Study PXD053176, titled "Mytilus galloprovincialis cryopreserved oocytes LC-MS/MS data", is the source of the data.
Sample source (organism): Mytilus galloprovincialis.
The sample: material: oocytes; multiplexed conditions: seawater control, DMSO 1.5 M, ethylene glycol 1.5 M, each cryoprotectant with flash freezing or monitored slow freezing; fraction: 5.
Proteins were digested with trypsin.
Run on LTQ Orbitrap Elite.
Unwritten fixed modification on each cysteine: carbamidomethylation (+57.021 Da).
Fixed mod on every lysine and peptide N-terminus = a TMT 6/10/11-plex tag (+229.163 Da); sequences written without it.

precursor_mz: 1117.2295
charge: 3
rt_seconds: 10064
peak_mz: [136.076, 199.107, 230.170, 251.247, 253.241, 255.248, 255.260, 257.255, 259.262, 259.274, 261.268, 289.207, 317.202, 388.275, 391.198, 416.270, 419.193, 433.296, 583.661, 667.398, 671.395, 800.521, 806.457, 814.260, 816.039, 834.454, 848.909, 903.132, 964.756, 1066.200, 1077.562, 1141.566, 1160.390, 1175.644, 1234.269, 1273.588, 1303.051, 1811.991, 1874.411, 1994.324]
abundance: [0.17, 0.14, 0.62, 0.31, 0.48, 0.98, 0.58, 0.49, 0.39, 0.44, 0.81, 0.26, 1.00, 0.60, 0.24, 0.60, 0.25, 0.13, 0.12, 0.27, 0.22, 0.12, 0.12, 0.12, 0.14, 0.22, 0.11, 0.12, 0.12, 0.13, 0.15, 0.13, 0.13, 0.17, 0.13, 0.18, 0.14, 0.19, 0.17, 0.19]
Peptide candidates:
1. SVPTGYILDVSQFCGEISNRDDFSGK (0.90)
Monoisotopic mass: 3348.6702 Da; Backbone bonds with an ion: 7 of 25; Protein: ZP domain-containing protein (MGAL_10B092355A, A0A8B6GHH0); Residues: 21-46; Species: Mytilus galloprovincialis; Precursor neutral mass: 3348.667 Da
Marked peaks: Imm-Y at 136.076, tag ion at 230.170, a1 at 289.207, b1 at 317.202, a2 at 388.275, b2 at 416.270, int(PTGY) at 419.193, y2 at 433.296, y4 at 667.398, b5 at 671.395, a6 at 806.457, b6 at 834.454, b9 at 1175.644